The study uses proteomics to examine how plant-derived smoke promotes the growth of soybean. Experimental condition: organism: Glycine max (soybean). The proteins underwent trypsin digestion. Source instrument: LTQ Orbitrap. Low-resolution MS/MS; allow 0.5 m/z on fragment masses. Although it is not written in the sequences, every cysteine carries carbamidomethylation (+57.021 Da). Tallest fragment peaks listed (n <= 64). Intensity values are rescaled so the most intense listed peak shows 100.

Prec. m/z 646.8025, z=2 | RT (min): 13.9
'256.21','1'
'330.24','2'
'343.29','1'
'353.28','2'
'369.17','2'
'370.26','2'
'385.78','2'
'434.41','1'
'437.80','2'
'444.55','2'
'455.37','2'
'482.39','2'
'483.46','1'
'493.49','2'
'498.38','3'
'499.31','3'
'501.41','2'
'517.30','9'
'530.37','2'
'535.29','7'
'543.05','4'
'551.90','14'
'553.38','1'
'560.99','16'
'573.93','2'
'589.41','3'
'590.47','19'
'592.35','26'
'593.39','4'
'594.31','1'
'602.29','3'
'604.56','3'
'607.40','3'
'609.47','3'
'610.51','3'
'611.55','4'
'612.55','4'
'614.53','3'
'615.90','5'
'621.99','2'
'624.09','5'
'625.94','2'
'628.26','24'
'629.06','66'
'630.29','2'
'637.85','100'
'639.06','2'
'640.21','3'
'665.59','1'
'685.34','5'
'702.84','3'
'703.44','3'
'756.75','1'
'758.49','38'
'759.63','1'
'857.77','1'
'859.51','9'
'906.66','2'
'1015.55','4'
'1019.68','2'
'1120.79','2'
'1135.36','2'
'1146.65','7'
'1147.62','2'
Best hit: ATTCTPAPSQMK 99%
Modified residues: only the fixed ones | Molecular formula: C52H89N15O19S2 | Explained intensity: 52% | Backbone bonds with an ion: 7 of 11 | Precursor neutral mass: 1291.590 Da | Order not fixed by the main ion series: T3-C4, P6-A7, P8-Q10
Ions assigned: b_5-H2O = 517.30; b_5 = 535.29; y_10-H2O^2 = 551.90; y_10^2 = 560.99; y_5 = 590.47; y_11^2 = 611.55; p-H2O^2 = 637.85; b_7-H2O = 685.34; b_7 = 703.44; y_7 = 758.49; y_7 iso1 = 759.63; y_8 = 859.51; b_10 = 1015.55; b_11 = 1146.65; b_11 iso1 = 1147.62